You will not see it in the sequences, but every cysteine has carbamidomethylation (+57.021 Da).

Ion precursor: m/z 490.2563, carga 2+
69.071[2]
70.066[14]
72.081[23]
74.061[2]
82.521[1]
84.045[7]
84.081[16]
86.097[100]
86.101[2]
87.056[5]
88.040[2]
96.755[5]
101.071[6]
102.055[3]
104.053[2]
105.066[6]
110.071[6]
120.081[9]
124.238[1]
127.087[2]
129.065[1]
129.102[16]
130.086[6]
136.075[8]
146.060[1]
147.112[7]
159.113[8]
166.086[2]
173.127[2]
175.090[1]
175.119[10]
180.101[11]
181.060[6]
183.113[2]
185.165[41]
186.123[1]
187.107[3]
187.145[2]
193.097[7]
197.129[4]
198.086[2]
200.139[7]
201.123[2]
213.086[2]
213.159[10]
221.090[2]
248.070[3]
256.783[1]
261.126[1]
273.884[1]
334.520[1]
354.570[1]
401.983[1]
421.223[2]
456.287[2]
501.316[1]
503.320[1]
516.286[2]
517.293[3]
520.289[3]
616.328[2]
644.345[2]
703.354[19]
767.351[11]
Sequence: IVSCVVM[Oxidation]R
Posterior probability: 0.90
PTMs: oxidation on M7
Theoretical neutral mass: 978.4991 Da
Error: -1.0 ppm
Bonds covered: 4 of 7
Precursor neutral mass: 978.498 Da
Identified fragments: Imm-L/I (86.097), a_2+ (185.165), Imm-V (72.081), y_6-CH4SO+ (703.354), y_6+ (767.351), b_2+ (213.159), y_1+ (175.119), int(VS-CO) (159.113), int(VS) (187.107), int(SC) (248.070), y_4+ (520.289), y_3+ (421.223), Imm-M (104.053)

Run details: organism=Trichoplax sp. H2. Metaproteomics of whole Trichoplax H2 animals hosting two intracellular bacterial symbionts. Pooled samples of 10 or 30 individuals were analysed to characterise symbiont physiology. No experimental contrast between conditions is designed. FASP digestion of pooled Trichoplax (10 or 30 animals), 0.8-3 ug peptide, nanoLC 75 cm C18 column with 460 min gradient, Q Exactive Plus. Sample conditions: material: whole animals. Digested with trypsin. The fragments were produced by HCD.